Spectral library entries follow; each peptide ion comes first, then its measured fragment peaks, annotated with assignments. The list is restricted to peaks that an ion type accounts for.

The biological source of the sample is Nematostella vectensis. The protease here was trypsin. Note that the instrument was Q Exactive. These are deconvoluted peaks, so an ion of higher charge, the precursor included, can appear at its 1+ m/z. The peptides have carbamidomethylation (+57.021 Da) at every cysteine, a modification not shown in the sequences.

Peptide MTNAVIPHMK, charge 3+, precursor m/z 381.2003
```text
m_z=84.08 y=23.2 ann=immonium K-NH3
m_z=86.10 y=100.0 ann=immonium L/I
m_z=87.06 y=1.8 ann=immonium N
m_z=104.05 y=22.9 ann=immonium M
m_z=110.07 y=17.7 ann=immonium H
m_z=129.10 y=22.5 ann=y1-H2O
m_z=130.09 y=7.8 ann=y1-NH3
m_z=147.11 y=8.9 ann=y1
m_z=205.10 y=6.0 ann=a2
m_z=233.10 y=3.2 ann=b2
m_z=256.64 y=2.0 ann=y4^2
m_z=278.15 y=3.7 ann=y2
m_z=285.16 y=4.2 ann=NAV internal
m_z=287.14 y=5.1 ann=TNA internal
m_z=347.14 y=2.0 ann=b3
m_z=415.21 y=6.2 ann=y3
m_z=418.17 y=8.3 ann=b4
m_z=512.27 y=27.5 ann=y4
m_z=625.35 y=5.4 ann=y5
```
Chance of being right: 99%